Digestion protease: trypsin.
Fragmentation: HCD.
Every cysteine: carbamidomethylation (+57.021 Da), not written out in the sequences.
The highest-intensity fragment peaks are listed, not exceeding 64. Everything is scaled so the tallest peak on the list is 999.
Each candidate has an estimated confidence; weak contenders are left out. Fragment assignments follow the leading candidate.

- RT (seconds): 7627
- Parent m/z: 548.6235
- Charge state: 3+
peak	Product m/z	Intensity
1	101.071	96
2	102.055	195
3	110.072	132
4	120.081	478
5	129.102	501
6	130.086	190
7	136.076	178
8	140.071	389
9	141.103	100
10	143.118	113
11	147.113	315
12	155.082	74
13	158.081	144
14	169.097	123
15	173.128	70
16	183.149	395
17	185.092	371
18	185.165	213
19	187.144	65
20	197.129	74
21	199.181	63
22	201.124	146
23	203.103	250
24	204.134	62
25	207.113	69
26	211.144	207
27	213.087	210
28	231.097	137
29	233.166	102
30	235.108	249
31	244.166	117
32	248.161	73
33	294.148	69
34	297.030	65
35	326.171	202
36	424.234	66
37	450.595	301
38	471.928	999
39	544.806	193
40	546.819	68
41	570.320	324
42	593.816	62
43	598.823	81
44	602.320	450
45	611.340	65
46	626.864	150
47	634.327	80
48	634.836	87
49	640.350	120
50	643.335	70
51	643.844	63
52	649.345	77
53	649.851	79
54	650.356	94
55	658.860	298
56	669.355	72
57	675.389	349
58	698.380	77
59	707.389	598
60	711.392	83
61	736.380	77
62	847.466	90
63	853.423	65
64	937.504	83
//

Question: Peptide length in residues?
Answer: It contains 13 residues.

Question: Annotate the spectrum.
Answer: 471.928: y11+++ | 707.389: y11++ | 129.102: y1-H2O+ | 120.081: Imm-F | 675.389: y11-CH4SO++ | 147.113: y1+ | 658.860: y10++ | 203.103: a2+ | 213.087: b2-H2O+ | 326.171: int PLD | 102.055: a1+ | 544.806: y8++ | 130.086: y1-NH3+ | 626.864: y10-CH4SO++ | 231.097: b2+ | 110.072: Imm-H | 101.071: Imm-Q | 650.356: y10-H2O++ 13C | 847.466: y6+ | 649.851: y10-H2O++ | 698.380: y11-H2O++ | 294.148: y2+ | 424.234: y6++ | 593.816: b10-NH3++

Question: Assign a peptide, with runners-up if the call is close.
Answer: ETPLDLQHRLFM[Oxidation]K (99%)